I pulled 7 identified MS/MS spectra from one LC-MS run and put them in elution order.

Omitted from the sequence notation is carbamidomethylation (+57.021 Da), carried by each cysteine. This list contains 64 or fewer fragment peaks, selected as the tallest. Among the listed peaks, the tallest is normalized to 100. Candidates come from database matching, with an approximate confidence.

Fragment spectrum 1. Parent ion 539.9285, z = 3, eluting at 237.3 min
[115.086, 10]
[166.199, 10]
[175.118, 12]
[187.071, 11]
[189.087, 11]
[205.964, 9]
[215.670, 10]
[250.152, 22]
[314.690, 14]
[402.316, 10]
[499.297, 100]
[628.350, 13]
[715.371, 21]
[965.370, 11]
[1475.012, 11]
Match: VDNSSLTGESEPQVR
Estimated confidence: 90%
Other possibilities: -
Precursor mass error: -0.3 ppm; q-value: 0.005; Order not fixed by the main ion series: V1-E9, S10-E11, P12-V14
Assigned peaks:
y1 +R	175.12
y4 +PQV	499.30
y4²⁺	250.15
y6 +SE	715.37
internal GE	187.07

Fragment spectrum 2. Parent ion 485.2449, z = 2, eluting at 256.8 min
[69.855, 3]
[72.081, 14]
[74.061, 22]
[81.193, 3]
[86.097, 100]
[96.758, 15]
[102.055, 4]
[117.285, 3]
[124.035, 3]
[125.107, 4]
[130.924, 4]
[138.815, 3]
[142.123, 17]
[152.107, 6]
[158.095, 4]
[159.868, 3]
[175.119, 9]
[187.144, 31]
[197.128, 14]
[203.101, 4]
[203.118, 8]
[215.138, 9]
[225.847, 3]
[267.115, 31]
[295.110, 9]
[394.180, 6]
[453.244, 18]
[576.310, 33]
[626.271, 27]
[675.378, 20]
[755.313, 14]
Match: M[+15.9949]FVSSVQR
Estimated confidence: 90%
Other possibilities: -
Precursor mass error: +0.3 ppm; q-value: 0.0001; Order not fixed by the main ion series: M1-F2, S4-Q7
Assigned peaks:
y1 +R	175.12
y5	576.31
y6 +V	675.38
b2 +M[+15.9949]F	295.11
b3 +V	394.18
y1-NH3	158.10
a2	267.12
precursor-CH4SO²⁺	453.24
imm(V)	72.08

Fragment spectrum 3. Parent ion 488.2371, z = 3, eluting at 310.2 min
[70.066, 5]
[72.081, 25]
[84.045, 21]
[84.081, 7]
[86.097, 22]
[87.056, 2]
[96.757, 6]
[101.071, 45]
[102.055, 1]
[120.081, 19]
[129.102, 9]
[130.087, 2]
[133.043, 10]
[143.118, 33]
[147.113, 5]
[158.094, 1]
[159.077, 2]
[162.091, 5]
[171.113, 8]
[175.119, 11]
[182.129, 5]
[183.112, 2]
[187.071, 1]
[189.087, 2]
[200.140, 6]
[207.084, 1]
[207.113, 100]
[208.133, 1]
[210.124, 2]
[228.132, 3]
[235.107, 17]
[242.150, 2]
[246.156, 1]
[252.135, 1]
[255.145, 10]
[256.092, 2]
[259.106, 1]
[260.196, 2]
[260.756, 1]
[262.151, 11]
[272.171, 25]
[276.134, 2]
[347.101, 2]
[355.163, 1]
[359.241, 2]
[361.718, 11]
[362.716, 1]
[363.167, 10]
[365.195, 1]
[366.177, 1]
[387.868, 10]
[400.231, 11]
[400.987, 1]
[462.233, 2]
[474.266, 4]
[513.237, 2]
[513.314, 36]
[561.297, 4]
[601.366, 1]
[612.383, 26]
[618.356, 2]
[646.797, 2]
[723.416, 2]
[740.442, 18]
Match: AVDACVNDLKDSR
Estimated confidence: 90%
Other possibilities: -
Precursor mass error: +0.9 ppm; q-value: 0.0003; Order not fixed by the main ion series: A1-V2, D3-D8, L9-D11
Assigned peaks:
y1 +R	175.12
y2 +S	262.15
y5 +LKD	618.36
y11²⁺	646.80
b2 +AV	171.11
y1-NH3	158.09
a2	143.12
imm(V)	72.08
imm(K-NH3)	84.08
imm(L/I)	86.10
imm(N)	87.06
imm(C(cam))	133.04
Likely interfering peptide: SFQVIQPR, charge 2, m/z 487.77; its peaks: b2 235.11, y2 272.17, b3 363.17, y3 400.23, b4 462.23, y4 513.31, y5 612.38, y6 740.44

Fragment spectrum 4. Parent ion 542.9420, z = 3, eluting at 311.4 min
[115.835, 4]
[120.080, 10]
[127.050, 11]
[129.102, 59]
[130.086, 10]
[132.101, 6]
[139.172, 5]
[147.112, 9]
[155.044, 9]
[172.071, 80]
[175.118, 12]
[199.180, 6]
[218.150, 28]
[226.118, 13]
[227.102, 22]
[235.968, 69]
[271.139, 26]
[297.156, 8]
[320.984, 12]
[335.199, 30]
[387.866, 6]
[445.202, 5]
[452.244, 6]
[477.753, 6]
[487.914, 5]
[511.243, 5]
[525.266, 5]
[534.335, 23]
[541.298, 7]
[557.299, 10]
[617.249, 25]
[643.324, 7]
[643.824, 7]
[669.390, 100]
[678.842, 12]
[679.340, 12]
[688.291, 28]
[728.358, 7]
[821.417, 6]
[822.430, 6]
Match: GNVAGDSKNDPPKEAK
Estimated confidence: 90%
Other possibilities: -
Precursor mass error: +2.0 ppm; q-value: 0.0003; Order not fixed by the main ion series: G1-N2, G5-D6, S7-D10, P11-E14
Assigned peaks:
y1 +K	147.11
y2 +A	218.15
y6	669.39
y6²⁺	335.20
y10²⁺	557.30
y12²⁺ +GD	643.32
y13²⁺ +A	678.84
b2 +GN	172.07
b3 +V	271.14
y1-H2O	129.10
y1-NH3	130.09
b2-NH3	155.04
internal DSKN	445.20
y12²⁺ 13C	643.82
y13²⁺ 13C	679.34

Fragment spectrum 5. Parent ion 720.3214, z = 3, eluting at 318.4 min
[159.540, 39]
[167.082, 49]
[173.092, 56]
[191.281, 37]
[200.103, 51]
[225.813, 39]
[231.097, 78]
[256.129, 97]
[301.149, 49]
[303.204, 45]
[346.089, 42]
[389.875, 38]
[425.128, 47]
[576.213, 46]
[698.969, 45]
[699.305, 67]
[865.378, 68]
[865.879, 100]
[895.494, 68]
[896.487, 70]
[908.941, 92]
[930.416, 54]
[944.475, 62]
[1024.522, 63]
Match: GAATEMDDDQTEFETSKGVK
Estimated confidence: 90%
Other possibilities: -
Precursor mass error: +2.4 ppm; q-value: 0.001; Order not fixed by the main ion series: G1-A3, M6-T11, F13-K17, G18-K20
Assigned peaks:
y3 +GVK	303.20
y8	895.49
y9 +E	1024.52
y15²⁺	865.38
b3 +GAA	200.10
b4 +T	301.15
internal DDD	346.09
y15²⁺ 13C	865.88

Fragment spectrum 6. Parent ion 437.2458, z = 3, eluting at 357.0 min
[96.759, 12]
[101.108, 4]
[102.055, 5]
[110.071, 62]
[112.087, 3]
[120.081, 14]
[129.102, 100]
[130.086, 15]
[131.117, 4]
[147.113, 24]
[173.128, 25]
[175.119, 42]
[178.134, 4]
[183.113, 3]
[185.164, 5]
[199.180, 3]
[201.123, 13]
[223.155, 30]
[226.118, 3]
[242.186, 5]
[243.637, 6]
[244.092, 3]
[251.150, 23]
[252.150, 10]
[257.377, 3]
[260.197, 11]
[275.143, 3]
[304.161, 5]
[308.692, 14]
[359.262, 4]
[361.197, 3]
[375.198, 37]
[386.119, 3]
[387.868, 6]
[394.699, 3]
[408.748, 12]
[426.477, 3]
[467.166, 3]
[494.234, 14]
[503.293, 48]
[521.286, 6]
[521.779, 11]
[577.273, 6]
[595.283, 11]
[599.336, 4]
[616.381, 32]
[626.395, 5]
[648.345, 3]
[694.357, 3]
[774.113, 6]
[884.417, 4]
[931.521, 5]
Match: HIQDTVLKAER
Estimated confidence: 99%
Other possibilities: -
Precursor mass error: +0.4 ppm; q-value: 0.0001; Order not fixed by the main ion series: H1-I2
Assigned peaks:
y1 +R	175.12
y2 +E	304.16
y3 +A	375.20
y4 +K	503.29
y4²⁺	252.15
y5 +L	616.38
y5²⁺	308.69
y7²⁺ +TV	408.75
y8 +D	931.52
b2 +HI	251.15
b4 +QD	494.23
b5 +T	595.28
b6 +V	694.36
y4-NH3²⁺	243.64
y9-H2O²⁺	521.29
y9-NH3²⁺	521.78
b3-H2O	361.20
b5-H2O	577.27
a2	223.16
internal TV-CO	173.13
internal TV-H2O	183.11
internal TV	201.12
internal LK	242.19
internal QD	244.09
imm(K)	101.11
imm(E)	102.06
imm(H)	110.07
imm(R-NH3)	112.09

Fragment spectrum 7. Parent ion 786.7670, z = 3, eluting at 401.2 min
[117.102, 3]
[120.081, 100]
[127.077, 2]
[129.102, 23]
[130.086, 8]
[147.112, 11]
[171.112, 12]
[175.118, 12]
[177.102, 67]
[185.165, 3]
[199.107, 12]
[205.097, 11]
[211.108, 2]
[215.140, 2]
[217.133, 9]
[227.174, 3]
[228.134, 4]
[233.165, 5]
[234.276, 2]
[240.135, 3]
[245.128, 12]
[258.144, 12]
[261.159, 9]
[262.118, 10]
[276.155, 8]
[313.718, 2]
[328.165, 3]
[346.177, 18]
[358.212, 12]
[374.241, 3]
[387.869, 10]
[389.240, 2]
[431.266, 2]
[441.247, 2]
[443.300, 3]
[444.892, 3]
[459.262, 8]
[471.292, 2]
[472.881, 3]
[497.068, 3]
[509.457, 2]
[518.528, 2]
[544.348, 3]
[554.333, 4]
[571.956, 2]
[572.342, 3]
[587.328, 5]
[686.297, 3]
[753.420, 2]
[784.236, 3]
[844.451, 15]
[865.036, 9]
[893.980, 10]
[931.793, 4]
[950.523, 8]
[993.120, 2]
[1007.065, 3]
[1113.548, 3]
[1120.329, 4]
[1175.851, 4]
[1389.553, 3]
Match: TPFLLVGTQIDLRDDLATIEK
Estimated confidence: 90%
Other possibilities: -
Precursor mass error: -2.1 ppm; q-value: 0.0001; Order not fixed by the main ion series: T1-P2, G7-D11, L12-T18
Assigned peaks:
y1 +K	147.11
y2 +E	276.16
y3 +I	389.24
y10²⁺	587.33
y15²⁺	844.45
y16²⁺ +V	893.98
y17²⁺ +L	950.52
y18²⁺ +L	1007.07
b2 +TP	199.11
b3 +F	346.18
b4 +L	459.26
b5 +L	572.34
y1-H2O	129.10
y1-NH3	130.09
y2-H2O	258.14
b3-H2O	328.17
b4-H2O	441.25
b5-H2O	554.33
a2	171.11
a4	431.27
a5	544.35
internal TI	215.14
internal PF-CO	217.13
internal LL	227.17
internal FL-CO	233.17
internal PF	245.13
internal FL	261.16
internal PFL	358.21
internal FLL	374.24
imm(F)	120.08

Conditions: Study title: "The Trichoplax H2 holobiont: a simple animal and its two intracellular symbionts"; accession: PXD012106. Organism: Trichoplax sp. H2. Metaproteomics of whole Trichoplax H2 animals hosting two intracellular bacterial symbionts. Pooled samples of 10 or 30 individuals were analysed to characterise symbiont physiology. No experimental contrast between conditions is designed. The peptides come from proteins digested with trypsin. Spectra from Q Exactive, fragmentation method HCD.